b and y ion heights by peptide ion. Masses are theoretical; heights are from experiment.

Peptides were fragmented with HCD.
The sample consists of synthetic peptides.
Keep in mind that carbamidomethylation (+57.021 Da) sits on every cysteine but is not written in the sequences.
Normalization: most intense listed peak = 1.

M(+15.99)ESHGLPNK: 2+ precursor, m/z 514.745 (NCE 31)
147.1128 0.420 (y1)
261.1557 0.180 (y2)
277.0853 0.200 (b2)
333.1901 0.110 (y6^2)
358.2085 1.000 (y3)
364.1173 0.050 (b3)
376.7061 0.200 (y7^2)
471.2926 0.050 (y4)
501.1762 0.120 (b4)
528.3140 0.220 (y5)
558.1977 0.160 (b5)
665.3729 0.250 (y6)
671.2817 0.910 (b6)
752.4050 0.330 (y7)
881.4476 0.060 (y8)
882.3774 0.160 (b8)

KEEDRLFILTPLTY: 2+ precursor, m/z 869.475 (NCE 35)
182.0812 0.300 (y1)
258.1448 0.020 (b2)
283.1288 1.000 (y2)
387.1874 0.020 (b3)
396.2129 0.070 (y3)
459.7376 0.190 (b7^2)
493.2657 0.700 (y4)
502.2144 0.030 (b4)
516.2797 0.300 (b8^2)
572.8217 0.230 (b9^2)
594.3134 0.130 (y5)
623.3455 0.310 (b10^2)
658.3155 0.070 (b5)
671.8719 0.390 (b11^2)
728.4139 0.110 (b12^2)
771.3995 0.040 (b6)
778.9377 0.050 (b13^2)
918.4680 0.200 (b7)
1031.5520 0.330 (b8)
1144.6361 0.410 (b9)
1236.7351 0.020 (y10)
1245.6837 0.490 (b10)
1455.8206 0.070 (b12)

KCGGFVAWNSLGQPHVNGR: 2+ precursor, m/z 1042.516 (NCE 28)
175.1190 0.090 (y1)
346.1833 0.300 (y3)
550.2442 0.090 (b5)
649.3126 0.250 (b6)
679.3634 1.000 (y6)
720.3497 0.230 (b7)
864.4435 0.450 (y8)
906.4291 0.120 (b8)
977.5275 0.110 (y9)
978.4683 0.370 (y18^2)
1020.4720 0.240 (b9)
1064.5596 0.220 (y10)
1178.6025 0.230 (y11)
1220.5881 0.090 (b11)
1364.6818 0.290 (y12)
1405.6681 0.260 (b13)
1435.7189 0.290 (y13)
1534.7874 0.070 (y14)

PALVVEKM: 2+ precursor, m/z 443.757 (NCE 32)
150.0583 0.150 (y1)
169.0972 1.000 (b2)
278.1533 0.510 (y2)
282.1812 0.660 (b3)
381.2496 0.410 (b4)
407.1959 0.270 (y3)
480.3181 0.120 (b5)
506.2643 0.250 (y4)
605.3327 0.210 (y5)
609.3607 0.060 (b6)
718.4167 0.210 (y6)
789.4539 0.220 (y7)

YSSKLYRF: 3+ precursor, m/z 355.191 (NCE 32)
166.0863 0.030 (y1)
322.1874 0.090 (y2)
363.7185 0.090 (y5^2)
407.2345 0.070 (y6^2)
450.7505 0.070 (y7^2)
485.2507 0.570 (y3)
598.3348 1.000 (y4)
726.4297 0.220 (y5)
813.4617 0.050 (y6)

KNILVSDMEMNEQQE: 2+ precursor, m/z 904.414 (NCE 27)
148.0604 0.210 (y1)
243.1452 0.060 (b2)
276.1190 0.480 (y2)
356.2292 0.210 (b3)
404.1776 0.180 (y3)
469.3133 0.300 (b4)
568.3817 1.000 (b5)
647.2631 0.100 (y5)
655.4138 0.120 (b6)
702.8285 0.180 (b12^2)
766.8578 0.110 (b13^2)
770.4407 0.140 (b7)
830.8871 0.270 (b14^2)
901.4811 0.160 (b8)
1030.5238 0.340 (b9)
1161.5642 0.340 (b10)
1275.6072 0.140 (b11)
1404.6498 0.180 (b12)
1532.7084 0.090 (b13)

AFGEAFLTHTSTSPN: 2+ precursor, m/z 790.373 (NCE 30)
133.0608 0.040 (y1)
219.1128 0.160 (b2)
230.1135 1.000 (y2)
276.1343 0.110 (b3)
317.1456 0.150 (y3)
405.1768 0.100 (b4)
476.2140 0.040 (b5)
606.2729 0.020 (y6)
623.2824 0.040 (b6)
736.3665 0.020 (b7)
743.3318 0.060 (y7)
837.4141 0.010 (b8)
844.3795 0.080 (y8)
957.4636 0.080 (y9)
974.4730 0.030 (b9)
1075.5208 0.050 (b10)
1104.5320 0.100 (y10)
1162.5527 0.030 (b11)
1175.5691 0.090 (y11)
1263.6005 0.030 (b12)
1304.6117 0.020 (y12)
1350.6324 0.080 (b13)
1361.6332 0.080 (y13)

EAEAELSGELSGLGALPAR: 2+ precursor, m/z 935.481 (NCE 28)
175.1190 0.060 (y1)
201.0870 0.250 (b2)
330.1296 0.250 (b3)
343.2088 0.890 (y3)
401.1667 0.130 (b4)
456.2929 0.250 (y4)
527.3300 0.090 (y5)
530.2093 0.250 (b5)
584.3515 0.410 (y6)
643.2933 0.220 (b6)
697.4355 0.070 (y7)
730.3254 0.100 (b7)
754.4570 0.380 (y8)
787.3469 0.060 (b8)
841.4890 0.580 (y9)
916.3894 0.180 (b9)
954.5731 0.390 (y10)
1029.4735 0.110 (b10)
1083.6157 0.150 (y11)
1116.5055 0.050 (b11)
1140.6372 0.700 (y12)
1173.5270 0.040 (b12)
1227.6692 1.000 (y13)
1286.6111 0.040 (b13)
1340.7533 0.440 (y14)
1343.6326 0.040 (b14)
1414.6697 0.050 (b15)
1469.7958 0.150 (y15)
1527.7537 0.040 (b16)
1540.8330 0.060 (y16)

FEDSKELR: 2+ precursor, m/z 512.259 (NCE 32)
175.1190 0.080 (y1)
273.1739 0.020 (y4^2)
277.1183 0.210 (b2)
288.2030 0.240 (y2)
316.6899 0.180 (y5^2)
374.2034 0.200 (y6^2)
392.1452 0.080 (b3)
417.2456 0.170 (y3)
438.7247 0.220 (y7^2)
479.1772 0.020 (b4)
545.3406 0.110 (y4)
632.3726 0.360 (y5)
736.3148 0.040 (b6)
747.3995 1.000 (y6)
876.4421 0.370 (y7)

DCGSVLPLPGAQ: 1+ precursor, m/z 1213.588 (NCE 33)
147.0764 0.050 (y1)
218.1135 0.040 (y2)
275.1350 0.030 (y3)
276.0649 0.030 (b2)
333.0863 0.030 (b3)
372.1878 1.000 (y4)
420.1183 0.030 (b4)
485.2718 0.040 (y5)
519.1868 0.050 (b5)
582.3246 0.230 (y6)
632.2708 0.060 (b6)
695.4086 0.080 (y7)
729.3236 0.080 (b7)
842.4077 0.040 (b8)
1067.5190 0.010 (b11)

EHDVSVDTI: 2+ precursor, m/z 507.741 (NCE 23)
132.1019 0.640 (y1)
233.1496 0.680 (y2)
267.1088 0.090 (b2)
334.1559 0.020 (b6^2)
348.1765 0.110 (y3)
382.1357 0.070 (b3)
391.6694 0.140 (b7^2)
442.1932 0.440 (b8^2)
447.2449 0.020 (y4)
481.2041 0.220 (b4)
534.2770 0.020 (y5)
568.2361 0.180 (b5)
667.3046 0.290 (b6)
782.3315 1.000 (b7)
883.3792 0.840 (b8)

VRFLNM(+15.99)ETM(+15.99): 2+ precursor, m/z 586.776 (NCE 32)
166.0532 1.000 (y1)
256.1768 0.160 (b2)
267.1009 0.580 (y2)
315.6897 0.030 (b5^2)
389.2074 0.070 (b6^2)
396.1435 0.030 (y3)
403.2452 0.070 (b3)
453.7287 0.020 (b7^2)
504.2526 0.040 (b8^2)
516.3293 0.280 (b4)
543.1789 0.030 (y4)
630.3722 0.390 (b5)
657.2219 0.040 (y5)
770.3059 0.010 (y6)
777.4076 0.210 (b6)
906.4502 0.370 (b7)
917.3743 0.010 (y7)
1007.4979 0.200 (b8)
1073.4755 0.020 (y8)